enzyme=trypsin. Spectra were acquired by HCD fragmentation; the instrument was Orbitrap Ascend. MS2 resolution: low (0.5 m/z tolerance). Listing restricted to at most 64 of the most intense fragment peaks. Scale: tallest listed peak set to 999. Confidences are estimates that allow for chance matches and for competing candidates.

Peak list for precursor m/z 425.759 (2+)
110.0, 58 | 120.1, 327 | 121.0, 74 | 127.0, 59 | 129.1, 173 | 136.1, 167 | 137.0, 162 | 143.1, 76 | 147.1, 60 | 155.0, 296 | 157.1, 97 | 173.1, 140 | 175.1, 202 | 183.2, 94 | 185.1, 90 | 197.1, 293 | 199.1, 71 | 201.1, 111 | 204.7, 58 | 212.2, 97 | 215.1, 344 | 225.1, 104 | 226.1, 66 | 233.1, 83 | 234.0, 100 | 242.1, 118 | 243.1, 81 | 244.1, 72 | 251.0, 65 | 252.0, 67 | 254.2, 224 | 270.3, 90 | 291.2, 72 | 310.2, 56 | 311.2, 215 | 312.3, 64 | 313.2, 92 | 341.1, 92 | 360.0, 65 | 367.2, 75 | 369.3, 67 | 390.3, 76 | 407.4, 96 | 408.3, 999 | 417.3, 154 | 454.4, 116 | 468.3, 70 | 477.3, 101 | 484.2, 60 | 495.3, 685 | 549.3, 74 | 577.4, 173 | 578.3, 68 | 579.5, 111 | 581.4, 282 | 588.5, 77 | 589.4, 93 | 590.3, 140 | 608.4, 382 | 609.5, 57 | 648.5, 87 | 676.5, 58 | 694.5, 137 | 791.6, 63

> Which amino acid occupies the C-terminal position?
K, lysine.

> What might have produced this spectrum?
ELLSPGVK[Label:13C(6)15N(2)] (near certain)

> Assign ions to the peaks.
* 155.0 = y(1)+
* 204.7 = y(4)++
* 215.1 = a(2)+
* 225.1 = b(2)-H2O+
* 243.1 = b(2)+
* 254.2 = y(2)+
* 311.2 = y(3)+
* 390.3 = y(4)-H2O+
* 408.3 = y(4)+
* 477.3 = y(5)-H2O+
* 495.3 = y(5)+
* 590.3 = y(6)-H2O+
* 608.4 = y(6)+
* 609.5 = y(6)+ 13C

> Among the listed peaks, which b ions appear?
b2.

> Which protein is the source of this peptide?
Ubiquitin carboxyl-terminal hydrolase 10 (USP10, Q14694), residues 715 to 722.

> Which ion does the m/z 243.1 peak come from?
The peak at m/z 243.1 is the ion b(2)+, which here means the first 2 residues (EL), charge 1+.